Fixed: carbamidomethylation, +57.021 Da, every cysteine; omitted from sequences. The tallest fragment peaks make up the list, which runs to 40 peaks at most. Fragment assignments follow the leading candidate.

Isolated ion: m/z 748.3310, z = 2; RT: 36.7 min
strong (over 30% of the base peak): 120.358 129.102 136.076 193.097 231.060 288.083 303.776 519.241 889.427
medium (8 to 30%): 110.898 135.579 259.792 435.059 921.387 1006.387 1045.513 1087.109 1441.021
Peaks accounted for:
| m/z | ion |
|---|---|
| 129.102 | y1-H2O |
| 136.076 | immonium Y |
| 231.060 | b2 |
| 288.083 | b3 |
| 519.241 | y4 |
| 889.427 | y8 |
| 1045.513 | y10 |
Top hit: DDGYGVGEALNEEK
Est. probability: 90%
Modified residues: none
Matched intensity: 52%
Cleavages seen: 5 of 13
Residues whose order the peaks leave open: G5-V6, G7-L10, N11-K14

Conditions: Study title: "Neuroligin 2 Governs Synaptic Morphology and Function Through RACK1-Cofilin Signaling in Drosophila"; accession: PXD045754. Sample origin: Drosophila melanogaster. Conditions of this sample: extract: affinity pull-down. The digesting enzyme was trypsin. Mass spectrometer: Q Exactive. Fragmentation method: HCD.